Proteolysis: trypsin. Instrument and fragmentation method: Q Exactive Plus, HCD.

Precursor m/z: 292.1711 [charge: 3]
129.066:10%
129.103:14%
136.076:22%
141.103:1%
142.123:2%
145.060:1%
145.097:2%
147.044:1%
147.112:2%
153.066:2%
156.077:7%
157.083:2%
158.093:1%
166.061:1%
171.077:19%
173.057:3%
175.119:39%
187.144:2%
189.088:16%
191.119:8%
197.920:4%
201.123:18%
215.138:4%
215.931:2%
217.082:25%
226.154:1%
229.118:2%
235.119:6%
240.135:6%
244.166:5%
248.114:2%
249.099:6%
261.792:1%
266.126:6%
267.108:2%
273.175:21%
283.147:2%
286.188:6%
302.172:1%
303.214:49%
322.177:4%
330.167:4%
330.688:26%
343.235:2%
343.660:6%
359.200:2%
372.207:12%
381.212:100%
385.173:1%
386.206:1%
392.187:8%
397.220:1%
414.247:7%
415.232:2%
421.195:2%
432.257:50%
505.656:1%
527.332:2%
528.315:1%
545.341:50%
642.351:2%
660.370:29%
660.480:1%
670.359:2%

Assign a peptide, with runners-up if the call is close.
ITDIEKR
Confidence: firm

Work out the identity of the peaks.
{"y1": 175.12, "y2": 303.21, "y3": 432.26, "y4": 545.34, "y4++": 273.18, "y5": 660.37, "y5++": 330.69, "y6++": 381.21, "b2": 215.14, "b3": 330.17, "y1-NH3": 158.09, "y2-NH3": 286.19, "y3-H2O": 414.25, "y3-NH3": 415.23, "y4-H2O": 527.33, "y4-NH3": 528.32, "y5-NH3++": 322.18, "y6-H2O++": 372.21, "a2": 187.14, "a3": 302.17, "internal TD-CO": 189.09, "internal DI-CO": 201.12, "internal TD": 217.08, "internal DI": 229.12}

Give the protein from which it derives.
Uncharacterized protein DDB_G0290685 (DDB_G0290685, Q54G14), residues 90 to 96.

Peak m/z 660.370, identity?
The signal at m/z 660.370 is annotated y5: the last 5 residues (DIEKR), charge 1+.

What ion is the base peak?
m/z: 381.212 | Ion: y6++ | Description: the last 6 residues (TDIEKR), charge 2+